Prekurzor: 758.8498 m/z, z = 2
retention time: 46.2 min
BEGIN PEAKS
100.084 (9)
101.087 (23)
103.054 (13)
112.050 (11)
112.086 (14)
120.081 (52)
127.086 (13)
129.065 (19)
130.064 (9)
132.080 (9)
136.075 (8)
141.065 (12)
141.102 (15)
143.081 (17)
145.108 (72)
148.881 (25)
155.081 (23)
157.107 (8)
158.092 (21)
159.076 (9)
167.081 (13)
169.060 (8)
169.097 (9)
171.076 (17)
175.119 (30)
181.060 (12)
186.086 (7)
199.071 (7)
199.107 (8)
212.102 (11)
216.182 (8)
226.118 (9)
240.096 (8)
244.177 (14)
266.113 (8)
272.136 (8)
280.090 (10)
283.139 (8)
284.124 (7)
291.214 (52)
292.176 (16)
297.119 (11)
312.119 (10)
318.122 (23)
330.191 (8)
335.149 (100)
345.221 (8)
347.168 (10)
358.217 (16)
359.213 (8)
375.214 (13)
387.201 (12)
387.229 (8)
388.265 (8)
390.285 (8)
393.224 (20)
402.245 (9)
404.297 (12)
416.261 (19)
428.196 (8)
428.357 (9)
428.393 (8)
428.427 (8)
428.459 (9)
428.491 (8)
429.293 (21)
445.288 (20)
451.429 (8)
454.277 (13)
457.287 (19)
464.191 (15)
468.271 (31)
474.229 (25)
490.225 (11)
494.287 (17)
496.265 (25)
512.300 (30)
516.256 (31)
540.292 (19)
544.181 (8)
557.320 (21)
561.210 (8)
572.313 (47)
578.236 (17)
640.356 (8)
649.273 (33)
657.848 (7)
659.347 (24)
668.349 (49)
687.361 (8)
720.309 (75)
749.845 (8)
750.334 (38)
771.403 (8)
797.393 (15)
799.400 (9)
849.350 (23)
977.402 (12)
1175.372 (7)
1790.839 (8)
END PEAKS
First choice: [+144.1021]-FTFQEAANEC[+57.0215]R
Reliability: very strong
Competing matches: none found
Modified residues: an iTRAQ 4-plex tag on the N-terminus and carbamidomethylation on C10
Formula: C62[13C]3H97N18[15N]O21S
Theoretical neutral mass: 1515.6898 Da
Error: -3.1 ppm
Explained intensity: 42%
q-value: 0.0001
Measured neutral mass: 1515.685 Da
Stretches of unproven order: none
What each peak is: y(1)+ +R at 175.119 | y(2)+ +C[+57.0215] at 335.149 | y(3)+ +E at 464.191 | y(4)+ +N at 578.236 | y(5)+ +A at 649.273 | y(6)+ +A at 720.309 | y(7)+ +E at 849.350 | y(8)+ +Q at 977.402 | b(1)+ +[+144.1021]-F at 292.176 | b(2)+ +T at 393.224 | b(3)+ +F at 540.292 | b(4)+ +Q at 668.349 | b(5)+ +E at 797.393 | y(1)-H2O+ at 157.107 | y(1)-NH3+ at 158.092 | y(2)-NH3+ at 318.122 | y(4)-NH3+ at 561.210 | b(2)-H2O+ at 375.214 | a(3)+ at 512.300 | a(4)+ at 640.356 | precursor-H2O++ at 749.845 | precursor-NH3++ at 750.334 | immonium R-NH3 at 112.086 | immonium F at 120.081 | whole tag at 145.108

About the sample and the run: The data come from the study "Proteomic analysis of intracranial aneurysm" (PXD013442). organism=Homo sapiens. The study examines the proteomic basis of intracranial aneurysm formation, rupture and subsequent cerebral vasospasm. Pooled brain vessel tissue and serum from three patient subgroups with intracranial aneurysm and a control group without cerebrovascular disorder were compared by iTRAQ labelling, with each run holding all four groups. Sample conditions: material: brain vessel tissue; groups in itraq mix: control and three intracranial aneurysm subgroups (pooled). Digest: trypsin. Instrument: LTQ Orbitrap; fragmentation: HCD.